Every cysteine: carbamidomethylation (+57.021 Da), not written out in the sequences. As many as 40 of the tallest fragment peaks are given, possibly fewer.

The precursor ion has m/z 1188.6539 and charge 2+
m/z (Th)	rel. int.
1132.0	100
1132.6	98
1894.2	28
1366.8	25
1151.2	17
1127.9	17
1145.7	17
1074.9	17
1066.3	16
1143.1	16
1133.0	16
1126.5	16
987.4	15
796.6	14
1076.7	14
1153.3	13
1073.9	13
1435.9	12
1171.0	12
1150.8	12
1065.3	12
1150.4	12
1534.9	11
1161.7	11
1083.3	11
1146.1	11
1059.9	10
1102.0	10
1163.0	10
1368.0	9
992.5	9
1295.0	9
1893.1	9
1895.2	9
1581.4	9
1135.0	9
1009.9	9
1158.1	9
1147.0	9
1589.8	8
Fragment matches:
1366.8: y12
1893.1: y18
1132.0: y21^2 +QQL
992.5: b10-18
796.6: y7 or b8
1368.0: y12 iso1
What it could be:
1) NQQLPGSAVDIKSEINPVLTPR, probability 0.60

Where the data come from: Sample origin: Arabidopsis thaliana. The sample: strain: Col-0; material: seedlings; time: 12 days growth; extract: Strep-Tactin affinity purification of TST-AGO1 complexes. Proteins were subjected to digestion with trypsin. How were the spectra acquired? On Orbitrap Fusion, using CID. Expect fragment mass errors of up to 0.5 m/z.